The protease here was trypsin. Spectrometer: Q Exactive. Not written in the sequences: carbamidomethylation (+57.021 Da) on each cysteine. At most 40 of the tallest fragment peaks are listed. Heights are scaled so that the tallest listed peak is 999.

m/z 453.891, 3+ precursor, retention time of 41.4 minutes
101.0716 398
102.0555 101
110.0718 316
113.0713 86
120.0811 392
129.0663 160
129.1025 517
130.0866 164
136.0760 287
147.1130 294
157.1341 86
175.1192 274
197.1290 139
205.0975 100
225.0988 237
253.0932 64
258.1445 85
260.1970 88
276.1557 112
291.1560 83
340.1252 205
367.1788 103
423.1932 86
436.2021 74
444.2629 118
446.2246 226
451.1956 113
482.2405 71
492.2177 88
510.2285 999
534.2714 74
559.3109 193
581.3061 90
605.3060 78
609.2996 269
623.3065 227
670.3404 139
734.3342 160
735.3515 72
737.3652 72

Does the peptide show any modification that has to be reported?
Yep: oxidation on M10.

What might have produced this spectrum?
SHDLGVQISM(+15.99)EK, 99%

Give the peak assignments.
147.1130 (y1) | 276.1557 (y2) | 423.1932 (y3) | 623.3065 (y5) | 225.0988 (b2) | 340.1252 (b3) | 510.2285 (b5) | 609.2996 (b6) | 737.3652 (b7) | 129.1025 (y1-H2O) | 130.0866 (y1-NH3) | 258.1445 (y2-H2O) | 446.2246 (y4-CH4SO) | 559.3109 (y5-CH4SO) | 734.3342 (y6-NH3) | 367.1788 (y6-H2O 2+) | 492.2177 (b5-H2O) | 581.3061 (a6) | 253.0932 (internal HD) | 101.0716 (imm Q) | 102.0555 (imm E) | 110.0718 (imm H)